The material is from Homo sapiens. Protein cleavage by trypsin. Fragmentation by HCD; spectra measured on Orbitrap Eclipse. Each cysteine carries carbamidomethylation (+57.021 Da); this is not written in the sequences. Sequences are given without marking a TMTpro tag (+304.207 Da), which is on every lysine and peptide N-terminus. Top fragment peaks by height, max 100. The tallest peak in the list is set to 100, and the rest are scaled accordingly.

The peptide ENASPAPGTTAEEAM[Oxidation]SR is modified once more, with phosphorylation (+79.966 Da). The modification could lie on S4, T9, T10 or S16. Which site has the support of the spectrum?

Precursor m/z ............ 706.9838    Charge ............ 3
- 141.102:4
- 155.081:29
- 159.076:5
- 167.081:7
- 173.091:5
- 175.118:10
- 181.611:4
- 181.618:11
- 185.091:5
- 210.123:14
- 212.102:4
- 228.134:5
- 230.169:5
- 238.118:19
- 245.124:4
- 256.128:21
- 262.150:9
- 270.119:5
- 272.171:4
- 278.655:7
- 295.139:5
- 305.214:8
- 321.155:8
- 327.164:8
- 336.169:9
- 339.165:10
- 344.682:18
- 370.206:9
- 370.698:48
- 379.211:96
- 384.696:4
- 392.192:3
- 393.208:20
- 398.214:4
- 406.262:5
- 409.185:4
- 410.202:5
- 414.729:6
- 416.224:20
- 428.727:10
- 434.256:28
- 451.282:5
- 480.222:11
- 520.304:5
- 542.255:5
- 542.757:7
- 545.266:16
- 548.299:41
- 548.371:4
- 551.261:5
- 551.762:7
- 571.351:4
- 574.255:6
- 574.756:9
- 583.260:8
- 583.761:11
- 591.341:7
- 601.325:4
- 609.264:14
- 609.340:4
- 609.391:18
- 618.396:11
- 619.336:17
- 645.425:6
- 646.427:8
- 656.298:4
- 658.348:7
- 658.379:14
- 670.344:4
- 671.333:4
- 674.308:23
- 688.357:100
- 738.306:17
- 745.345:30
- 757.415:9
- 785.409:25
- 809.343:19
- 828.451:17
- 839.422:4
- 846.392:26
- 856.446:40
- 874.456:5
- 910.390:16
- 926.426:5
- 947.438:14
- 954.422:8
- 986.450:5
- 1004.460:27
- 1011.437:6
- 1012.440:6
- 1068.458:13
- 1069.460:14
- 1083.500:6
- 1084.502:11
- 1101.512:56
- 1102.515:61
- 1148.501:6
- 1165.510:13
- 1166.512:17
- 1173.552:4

The modified residue is S4: ENAS[Phospho]PAPGTTAEEAM[Oxidation]SR. The assignment to S4 agrees with b(6)+ at 954.422, y(10)+ at 1068.458 and y(11)+ at 1165.510, while the assignment to T9 does not. With the modification on S4 there is a fit to y(8)+ at 910.390, y(10)+ at 1068.458 and y(11)+ at 1165.510; with it on T10 there is not. y(6)+ at 738.306, y(7)+ at 809.343 and y(8)+ at 910.390: consistent with S4, not with S16.

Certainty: 99%
Matched peaks: y(1)+ at 175.118, internal PGT-H2O at 238.118, y(2)-NH3+ at 245.124, internal PGT at 256.128, y(2)+ at 262.150, intact tag at 305.214, internal APGT at 327.164, a(1)+ at 406.262, y(3)+ at 409.185, y(4)-CH4SO+ at 416.224, b(1)+ at 434.256, y(4)+ at 480.222, a(2)+ at 520.304, y(5)-CH4SO+ at 545.266, b(2)+ at 548.299, y(11)-CH4SO++ at 551.261, y(11)-H2O++ at 574.255, y(11)-H2O++ iso1 at 574.756, y(11)++ at 583.260, y(11)++ iso1 at 583.761, a(3)+ at 591.341, b(3)-H2O+ at 601.325, y(5)+ at 609.264, b(3)+ at 619.336, y(6)-CH4SO+ at 674.308, b(4)-H3PO4+ at 688.357, y(6)+ at 738.306, y(7)-CH4SO+ at 745.345, b(5)-H3PO4+ at 785.409, y(7)+ at 809.343, y(8)-CH4SO+ at 846.392, b(6)-H3PO4+ at 856.446, y(8)+ at 910.390, a(6)+ at 926.426, y(9)-CH4SO+ at 947.438, b(6)+ at 954.422, y(10)-CH4SO+ at 1004.460, y(9)+ at 1011.437, y(9)+ iso1 at 1012.440, y(10)+ at 1068.458, y(10)+ iso1 at 1069.460, y(11)-CH4SO+ at 1101.512, y(11)-CH4SO+ iso1 at 1102.515, y(11)+ at 1165.510, y(11)+ iso1 at 1166.512